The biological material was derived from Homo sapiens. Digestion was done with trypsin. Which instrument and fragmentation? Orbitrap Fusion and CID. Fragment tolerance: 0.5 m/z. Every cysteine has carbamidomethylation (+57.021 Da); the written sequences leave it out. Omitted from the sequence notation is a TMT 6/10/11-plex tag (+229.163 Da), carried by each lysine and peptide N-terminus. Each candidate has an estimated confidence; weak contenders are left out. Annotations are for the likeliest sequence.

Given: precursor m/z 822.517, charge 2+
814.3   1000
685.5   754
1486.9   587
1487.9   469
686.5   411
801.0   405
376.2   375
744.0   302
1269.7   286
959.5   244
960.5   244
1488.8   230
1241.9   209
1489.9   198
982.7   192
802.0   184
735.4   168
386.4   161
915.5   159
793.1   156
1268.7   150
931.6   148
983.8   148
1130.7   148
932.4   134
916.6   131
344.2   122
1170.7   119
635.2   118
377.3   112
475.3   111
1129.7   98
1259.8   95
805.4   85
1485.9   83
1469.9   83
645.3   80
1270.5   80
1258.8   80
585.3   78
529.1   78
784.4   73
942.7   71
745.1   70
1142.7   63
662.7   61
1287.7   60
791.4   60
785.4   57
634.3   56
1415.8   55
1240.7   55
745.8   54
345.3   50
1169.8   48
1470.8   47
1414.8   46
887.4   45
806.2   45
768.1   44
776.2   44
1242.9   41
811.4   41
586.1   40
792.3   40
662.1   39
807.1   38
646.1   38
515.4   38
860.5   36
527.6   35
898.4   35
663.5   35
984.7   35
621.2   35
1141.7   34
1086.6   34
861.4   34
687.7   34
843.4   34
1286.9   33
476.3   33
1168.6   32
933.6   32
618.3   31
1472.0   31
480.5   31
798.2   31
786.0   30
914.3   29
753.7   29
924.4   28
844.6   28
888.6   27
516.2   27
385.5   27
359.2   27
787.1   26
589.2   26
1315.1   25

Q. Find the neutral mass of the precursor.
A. Computed: 1643.019 Da. Method: (m/z − 1.00728) × 2.

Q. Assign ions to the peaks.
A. y1-NH3 = 359.2 | y1 = 376.2 | y1 isotope = 377.3 | b1 = 386.4 | y2 = 475.3 | y2 isotope = 476.3 | b2 = 515.4 | a3 = 634.3 | b3-NH3 = 645.3 | b3-NH3 isotope = 646.1 | y4 = 685.5 | y4 isotope = 686.5 | y5 = 784.4 | parent-NH3^2 = 814.3 | b5-NH3 = 843.4 | b5 = 860.5 | b6 = 959.5 | y7 = 982.7 | y7 isotope = 983.8 | y8 = 1129.7 | a8 = 1141.7 | b8 = 1169.8 | y9 = 1258.8 | b9 = 1268.7

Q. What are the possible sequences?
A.
- REFPTVPLVK 0.99

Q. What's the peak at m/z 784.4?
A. m/z 784.4 is y5: the last 5 residues (VPLVK), charge 1+.

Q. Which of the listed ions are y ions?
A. y1, y2, y4, y5, y7, y8 and y9.

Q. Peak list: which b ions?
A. b1, b2, b5, b6, b8 and b9.

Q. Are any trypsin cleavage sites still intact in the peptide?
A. The missed-cleavage count is 1, with no cut after R1.